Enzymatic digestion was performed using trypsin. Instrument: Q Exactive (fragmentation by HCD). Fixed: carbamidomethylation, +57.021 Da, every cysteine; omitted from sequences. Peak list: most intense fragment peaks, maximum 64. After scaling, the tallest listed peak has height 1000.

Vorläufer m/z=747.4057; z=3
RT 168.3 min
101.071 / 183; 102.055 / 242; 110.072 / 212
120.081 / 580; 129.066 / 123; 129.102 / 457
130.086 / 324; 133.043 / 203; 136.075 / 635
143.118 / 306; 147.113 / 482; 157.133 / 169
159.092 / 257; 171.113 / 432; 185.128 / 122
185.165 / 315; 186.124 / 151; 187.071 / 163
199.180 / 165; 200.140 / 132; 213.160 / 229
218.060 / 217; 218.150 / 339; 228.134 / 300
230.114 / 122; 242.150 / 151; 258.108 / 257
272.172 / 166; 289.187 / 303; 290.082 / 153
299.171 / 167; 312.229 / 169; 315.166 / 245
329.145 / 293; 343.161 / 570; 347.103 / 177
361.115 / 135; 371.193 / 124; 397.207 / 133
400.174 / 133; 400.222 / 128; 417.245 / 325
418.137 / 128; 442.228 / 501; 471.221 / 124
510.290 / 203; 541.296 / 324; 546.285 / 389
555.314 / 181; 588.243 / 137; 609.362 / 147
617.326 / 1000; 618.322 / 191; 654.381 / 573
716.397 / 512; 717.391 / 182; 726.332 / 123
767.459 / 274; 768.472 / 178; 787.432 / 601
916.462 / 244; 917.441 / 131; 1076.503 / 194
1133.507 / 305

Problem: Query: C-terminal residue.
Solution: Lysine (K).

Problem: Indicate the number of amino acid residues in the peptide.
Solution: Length: 23 residues.

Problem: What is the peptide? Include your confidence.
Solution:
1. IGGDIVVLVAGLGCEAVAEQAAK, probability 0.98

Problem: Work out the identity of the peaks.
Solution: 147.113 = y1+, 218.150 = y2+, 289.187 = y3+, 417.245 = y4+, 546.285 = y5+, 617.326 = y6+, 716.397 = y7+, 787.432 = y8+, 1076.503 = y10+, 171.113 = b2+, 228.134 = b3+, 343.161 = b4+, 555.314 = b6+, 654.381 = b7+, 767.459 = b8+, 129.102 = y1-H2O+, 130.086 = y1-NH3+, 400.222 = y4-NH3+, 143.118 = a2+, 200.140 = a3+, 315.166 = a4+, 129.066 = internal-AG, 185.165 = internal-IV-CO, 213.160 = internal-IV, 218.060 = internal-GC, 230.114 = internal-EQ-CO, 242.150 = internal-AGL, 258.108 = internal-EQ, 290.082 = internal-CE, 299.171 = internal-AGLG, 312.229 = internal-IVV, 329.145 = internal-AEQ, 347.103 = internal-GCE, 361.115 = internal-CEA, 371.193 = internal-EAVA, 418.137 = internal-GCEA, 101.071 = immonium Q, 102.055 = immonium E, 133.043 = immonium C(cam)

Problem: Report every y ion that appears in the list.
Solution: y1, y2, y3, y4, y5, y6, y7, y8 and y10.